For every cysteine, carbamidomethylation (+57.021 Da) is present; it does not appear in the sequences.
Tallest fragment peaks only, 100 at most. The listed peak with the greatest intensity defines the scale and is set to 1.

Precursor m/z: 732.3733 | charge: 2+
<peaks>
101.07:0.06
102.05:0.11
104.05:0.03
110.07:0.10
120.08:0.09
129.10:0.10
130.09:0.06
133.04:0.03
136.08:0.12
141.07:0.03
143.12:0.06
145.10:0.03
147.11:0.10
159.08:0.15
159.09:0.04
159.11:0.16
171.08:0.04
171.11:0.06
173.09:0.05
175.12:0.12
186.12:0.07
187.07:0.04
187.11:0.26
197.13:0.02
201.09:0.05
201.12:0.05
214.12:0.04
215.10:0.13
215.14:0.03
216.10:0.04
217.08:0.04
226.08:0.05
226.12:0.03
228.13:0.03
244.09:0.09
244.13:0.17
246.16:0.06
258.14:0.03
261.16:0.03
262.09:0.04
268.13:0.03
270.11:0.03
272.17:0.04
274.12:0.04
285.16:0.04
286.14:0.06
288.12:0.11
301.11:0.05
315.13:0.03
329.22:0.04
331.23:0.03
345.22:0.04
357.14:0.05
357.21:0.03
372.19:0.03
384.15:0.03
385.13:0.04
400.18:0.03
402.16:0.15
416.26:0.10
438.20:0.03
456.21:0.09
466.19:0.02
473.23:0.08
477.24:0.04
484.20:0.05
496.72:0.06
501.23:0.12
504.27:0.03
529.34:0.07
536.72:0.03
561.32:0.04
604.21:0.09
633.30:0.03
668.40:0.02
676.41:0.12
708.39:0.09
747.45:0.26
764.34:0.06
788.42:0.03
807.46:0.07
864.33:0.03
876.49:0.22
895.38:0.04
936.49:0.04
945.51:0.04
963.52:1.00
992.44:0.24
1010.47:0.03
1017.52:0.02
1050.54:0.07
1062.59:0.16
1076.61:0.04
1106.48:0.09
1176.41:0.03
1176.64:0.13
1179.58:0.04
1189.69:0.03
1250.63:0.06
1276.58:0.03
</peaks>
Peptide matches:
* TGENVSEAFIAVAR (good)
Modified residues: none
Chemical formula: C63H102N18O22
Precursor error: -6.5 ppm
Bonds covered: 12 of 13
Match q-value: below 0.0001
Precursor neutral mass: 1462.732 Da
Fragment annotation: 102.05 Imm-E | 120.08 Imm-F | 141.07 b2-H2O | 143.12 int(AV-CO) | 159.08 b2 | 159.11 int(VS-CO) | 171.11 int(AV) | 173.09 int(EA-CO) | 175.12 y1 | 186.12 int(NV-CO) | 187.07 int(GE) | 187.11 int(VS) | 201.09 int(EA) | 214.12 int(NV) | 216.10 int(EN-CO) | 217.08 int(SE) | 226.08 int(EN-H2O) | 244.09 int(EN) | 246.16 y2 | 261.16 int(FI) | 270.11 b3-H2O | 288.12 b3 | 301.11 int(GEN) | 345.22 y3 | 384.15 b4-H2O | 385.13 b4-NH3 | 400.18 int(GENV) | 402.16 b4 | 416.26 y4 | 473.23 a5 | 484.20 b5-NH3 | 501.23 b5 | 529.34 y5 | 676.41 y6 | 747.45 y7 | 876.49 y8 | 945.51 y9-H2O | 963.52 y9 | 1062.59 y10 | 1176.64 y11

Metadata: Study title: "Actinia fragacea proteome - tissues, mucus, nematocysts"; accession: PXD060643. Taxonomy: Actinia fragacea. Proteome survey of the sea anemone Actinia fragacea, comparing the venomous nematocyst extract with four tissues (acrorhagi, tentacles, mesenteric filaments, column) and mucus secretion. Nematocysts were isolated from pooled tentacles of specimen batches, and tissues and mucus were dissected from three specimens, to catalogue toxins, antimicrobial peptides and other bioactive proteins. Sample details: material: nematocysts; extract: SDT buffer protein extract, trypsin digest. Proteolysis was carried out with trypsin. Acquisition was done on Q Exactive HF.